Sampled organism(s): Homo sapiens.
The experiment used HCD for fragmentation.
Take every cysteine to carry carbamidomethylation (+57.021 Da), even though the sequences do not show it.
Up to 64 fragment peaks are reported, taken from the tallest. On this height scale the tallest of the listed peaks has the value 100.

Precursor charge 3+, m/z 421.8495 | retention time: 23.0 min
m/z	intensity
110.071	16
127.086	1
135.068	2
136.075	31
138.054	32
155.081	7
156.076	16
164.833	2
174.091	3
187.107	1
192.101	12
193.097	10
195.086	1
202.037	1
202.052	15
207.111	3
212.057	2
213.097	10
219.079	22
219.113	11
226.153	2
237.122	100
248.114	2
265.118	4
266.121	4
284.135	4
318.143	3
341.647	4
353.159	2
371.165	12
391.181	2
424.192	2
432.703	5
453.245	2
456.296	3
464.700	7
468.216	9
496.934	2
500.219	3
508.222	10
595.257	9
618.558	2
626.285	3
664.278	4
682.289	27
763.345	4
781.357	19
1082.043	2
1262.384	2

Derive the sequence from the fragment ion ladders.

The precursor is at m/z 421.8495, its charge is 3+, and its neutral mass is 1262.527 Da.

y series from the C-terminal end, starting value H2O + H+ (19.018):
y1 156.076: +137.058 = H
y2 213.097: +57.021 = G
y3 284.135: +71.038 = A
y4 371.165: +87.030 = S
y5 508.222: +137.057 = H
y6 595.257: +87.035 = S
y7 682.289: +87.032 = S
y8 781.357: +99.068 = V
Final y -> MH+: 482.18 = unidentified residues

These steps get as far as <gap 482.18>VSSHSAGH, leaving the gaps open.

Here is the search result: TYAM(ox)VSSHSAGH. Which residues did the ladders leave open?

482.18 Da is TYAM(ox), whose residues add up to 482.184.
Whole peptide: calculated 1262.535 Da, measured 1262.527.

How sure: very high
Ions assigned:
m/z 110.071: H immonium
m/z 136.075: Y immonium
m/z 156.076: y1
m/z 187.107: internal-VS
m/z 195.086: y2-H2O
m/z 213.097: y2
m/z 219.079: internal-AM(ox)
m/z 237.122: a2
m/z 265.118: b2
m/z 284.135: y3
m/z 318.143: b3-H2O
m/z 341.647: y7++
m/z 353.159: y4-H2O
m/z 371.165: y4
m/z 391.181: y8++
m/z 432.703: y9-CH4SO++
m/z 464.700: y9++
m/z 468.216: y10-CH4SO++
m/z 500.219: y10++
m/z 508.222: y5
m/z 595.257: y6
m/z 664.278: y7-H2O
m/z 682.289: y7
m/z 763.345: y8-H2O
m/z 781.357: y8